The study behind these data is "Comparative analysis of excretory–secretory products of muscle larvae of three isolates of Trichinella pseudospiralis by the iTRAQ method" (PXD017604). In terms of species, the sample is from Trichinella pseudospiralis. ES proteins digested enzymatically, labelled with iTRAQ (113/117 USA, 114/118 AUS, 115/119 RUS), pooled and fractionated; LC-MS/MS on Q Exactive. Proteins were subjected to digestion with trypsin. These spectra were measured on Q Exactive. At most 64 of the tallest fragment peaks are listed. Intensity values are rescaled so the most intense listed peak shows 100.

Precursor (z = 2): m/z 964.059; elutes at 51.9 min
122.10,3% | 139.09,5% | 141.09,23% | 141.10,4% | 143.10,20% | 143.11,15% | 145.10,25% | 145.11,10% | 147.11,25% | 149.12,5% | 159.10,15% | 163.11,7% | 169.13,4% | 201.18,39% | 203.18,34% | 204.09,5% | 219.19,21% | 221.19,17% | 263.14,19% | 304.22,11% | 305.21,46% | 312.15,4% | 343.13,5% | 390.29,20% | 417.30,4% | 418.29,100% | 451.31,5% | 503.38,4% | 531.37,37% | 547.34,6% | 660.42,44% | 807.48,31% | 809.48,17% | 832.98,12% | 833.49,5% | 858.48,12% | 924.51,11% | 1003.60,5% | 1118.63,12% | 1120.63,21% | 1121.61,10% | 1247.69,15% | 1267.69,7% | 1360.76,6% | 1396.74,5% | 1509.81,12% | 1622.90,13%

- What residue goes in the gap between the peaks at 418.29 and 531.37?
  With a residue mass of 113.08, leucine or isoleucine (L/I) matches the gap of 113.08.

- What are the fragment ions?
  263.14 y2
809.48 y4
924.51 y5
1120.63 y7
1267.69 y8
1396.74 y9
1509.81 y10
418.29 b1
531.37 b2
660.42 b3
807.48 b4
1003.60 b6
1118.63 b7
832.98 b9(2+)
390.29 a1
503.38 a2
312.15 int(PVD)

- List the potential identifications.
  {"[+304.2054]-IIEFPVDK[+304.2054]NPF": "99%"}

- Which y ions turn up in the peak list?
  y2, y4, y5, y7, y8, y9 and y10.

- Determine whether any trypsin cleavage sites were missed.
  Total missed: 1 (after K8).